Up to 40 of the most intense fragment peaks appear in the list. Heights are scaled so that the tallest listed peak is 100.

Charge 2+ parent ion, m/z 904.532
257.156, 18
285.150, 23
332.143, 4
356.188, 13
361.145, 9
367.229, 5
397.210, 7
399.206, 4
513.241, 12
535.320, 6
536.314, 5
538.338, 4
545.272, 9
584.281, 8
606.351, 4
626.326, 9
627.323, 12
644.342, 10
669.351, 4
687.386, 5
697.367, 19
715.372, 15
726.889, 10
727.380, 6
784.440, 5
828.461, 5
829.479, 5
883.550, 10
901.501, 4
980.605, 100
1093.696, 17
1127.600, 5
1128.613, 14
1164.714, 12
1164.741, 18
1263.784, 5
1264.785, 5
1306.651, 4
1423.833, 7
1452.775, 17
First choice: ALSLC(cam)VALPPGLAVSVLK
Est. probability: 90%
Chemical formula: C83H146N20O22S; Monoisotopic mass: 1807.0641 Da; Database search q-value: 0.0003; Precursor neutral mass: 1807.049 Da
Peak annotations: 883.55 (y9); 980.61 (y10); 1093.70 (y11); 1164.74 (y12); 1263.78 (y13); 1423.83 (y14); 545.27 (b5); 644.34 (b6); 715.37 (b7); 828.46 (b8); 538.34 (y11-18(2+)); 367.23 (b4-18); 626.33 (b6-18); 697.37 (b7-18); 687.39 (a7); 535.32 (int PPGLAV); 1264.79 (y13 isotope)

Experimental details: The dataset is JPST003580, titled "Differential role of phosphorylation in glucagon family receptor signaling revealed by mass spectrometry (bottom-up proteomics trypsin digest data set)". This sample is of Homo sapiens origin. Recorded for this sample: strain: FreeStyle 293-F; material: cells; treatment: vehicle (DMSO); time: 10 min. Cleavage enzyme: trypsin.